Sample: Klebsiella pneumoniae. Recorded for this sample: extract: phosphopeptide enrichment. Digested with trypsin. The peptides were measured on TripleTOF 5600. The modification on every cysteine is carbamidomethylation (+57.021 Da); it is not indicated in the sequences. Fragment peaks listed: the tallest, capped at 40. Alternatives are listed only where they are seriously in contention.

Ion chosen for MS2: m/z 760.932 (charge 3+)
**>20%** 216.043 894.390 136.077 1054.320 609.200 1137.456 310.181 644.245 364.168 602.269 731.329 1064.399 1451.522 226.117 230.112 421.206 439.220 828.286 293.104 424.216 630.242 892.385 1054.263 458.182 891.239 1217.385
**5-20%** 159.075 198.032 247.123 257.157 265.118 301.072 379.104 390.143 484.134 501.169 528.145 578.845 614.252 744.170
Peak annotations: {"y2 +YK": 310.181, "y3 +E": 439.220, "y6 +Y[Phospho]EY[Phospho]": 1054.320, "y7 +Y": 1217.385, "y7++": 609.200, "b2 +AS": 159.075, "b5 +NKY[Phospho]": 644.245, "b9": 1064.399, "y3-H2O": 421.206, "immonium Y": 136.077, "immonium Y(ph)": 216.043}
Putative peptide: ASNKY[Phospho]GEYAYY[Phospho]EY[Phospho]EYK, probability 55%; else ASNKYGEY[Phospho]AYY[Phospho]EY[Phospho]EYK, probability 10%; else ASNKY[Phospho]GEYAYY[Phospho]EYEY[Phospho]K, probability 10%
Neutral mass: 2279.774 Da